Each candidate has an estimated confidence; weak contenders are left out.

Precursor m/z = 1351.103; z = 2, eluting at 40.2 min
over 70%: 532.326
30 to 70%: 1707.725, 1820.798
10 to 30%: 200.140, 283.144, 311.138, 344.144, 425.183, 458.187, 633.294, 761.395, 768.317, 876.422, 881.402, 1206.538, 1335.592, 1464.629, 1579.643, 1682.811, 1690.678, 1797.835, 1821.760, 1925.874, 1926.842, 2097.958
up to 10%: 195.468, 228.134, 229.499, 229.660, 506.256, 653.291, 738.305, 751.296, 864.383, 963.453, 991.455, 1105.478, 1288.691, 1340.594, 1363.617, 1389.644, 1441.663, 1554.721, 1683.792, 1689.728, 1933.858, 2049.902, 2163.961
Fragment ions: {"532.326": "y(4)", "761.395": "y(6)", "876.422": "y(7)", "991.455": "y(8)", "1105.478": "y(9)", "1206.538": "y(10)", "1335.592": "y(11)", "1464.629": "y(12)", "1579.643": "y(13)", "1707.725": "y(14)", "1820.798": "y(15)", "1933.858": "y(16)", "2163.961": "y(18)", "311.138": "b(2)", "425.183": "b(3)", "653.291": "b(5)", "768.317": "b(6)", "881.402": "b(7)", "1689.728": "y(14)-H2O", "1690.678": "y(14)-NH3", "751.296": "b(6)-NH3", "864.383": "b(7)-NH3", "283.144": "a(2)", "200.140": "internal NL-CO", "228.134": "internal NL", "344.144": "internal LDD", "458.187": "internal NLDD"}
Best candidate: FYNLDDIIQDEETNDDNDPFIR
Assignment confidence: very high, 99%
Mods: none; Molecular formula: C117H169N29O45; Backbone bonds with an ion: 16 of 21; Measured neutral mass: 2700.191 Da

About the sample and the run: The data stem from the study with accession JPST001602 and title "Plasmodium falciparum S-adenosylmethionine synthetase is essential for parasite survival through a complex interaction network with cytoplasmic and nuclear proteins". Proteins were cut into peptides with trypsin. Tandem mass spectra were obtained by HCD.